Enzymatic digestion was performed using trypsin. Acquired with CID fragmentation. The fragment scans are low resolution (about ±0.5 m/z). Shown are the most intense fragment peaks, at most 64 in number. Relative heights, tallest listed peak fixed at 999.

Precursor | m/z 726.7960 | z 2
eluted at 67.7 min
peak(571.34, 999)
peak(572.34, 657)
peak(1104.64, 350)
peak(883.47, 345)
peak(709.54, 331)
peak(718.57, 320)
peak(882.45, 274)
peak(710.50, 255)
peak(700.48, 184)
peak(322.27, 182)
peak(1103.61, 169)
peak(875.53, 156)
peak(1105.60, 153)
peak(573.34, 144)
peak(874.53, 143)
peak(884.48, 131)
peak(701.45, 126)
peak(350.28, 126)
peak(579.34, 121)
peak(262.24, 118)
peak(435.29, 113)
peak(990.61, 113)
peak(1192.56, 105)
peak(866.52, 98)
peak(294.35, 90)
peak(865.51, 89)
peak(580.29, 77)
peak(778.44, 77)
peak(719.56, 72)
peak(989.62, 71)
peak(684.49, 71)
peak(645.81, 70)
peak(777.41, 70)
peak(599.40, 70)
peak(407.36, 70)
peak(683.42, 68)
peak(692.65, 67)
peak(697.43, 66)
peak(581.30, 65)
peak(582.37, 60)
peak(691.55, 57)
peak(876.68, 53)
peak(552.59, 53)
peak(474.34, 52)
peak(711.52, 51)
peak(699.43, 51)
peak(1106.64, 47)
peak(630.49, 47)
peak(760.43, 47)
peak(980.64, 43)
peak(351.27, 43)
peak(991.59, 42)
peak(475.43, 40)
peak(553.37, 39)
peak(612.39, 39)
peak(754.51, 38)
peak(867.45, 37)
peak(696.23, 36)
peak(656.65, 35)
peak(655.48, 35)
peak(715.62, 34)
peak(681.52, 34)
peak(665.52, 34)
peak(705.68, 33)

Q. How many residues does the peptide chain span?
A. Peptide length = 11 residues.

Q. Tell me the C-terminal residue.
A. R (arginine).

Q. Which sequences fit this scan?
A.
1) YWNDC[+71.0371]EPPDSR [good]

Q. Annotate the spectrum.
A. y_2 262.24 | a_2 322.27 | b_2 350.28 | b_2 iso1 351.27 | y_4 474.34 | y_5 571.34 | b_4 579.34 | y_6-NH3 683.42 | y_6 700.48 | y_7 874.53 | b_6 882.45 | y_8 989.62 | y_9 1103.61

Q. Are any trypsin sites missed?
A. Zero missed sites.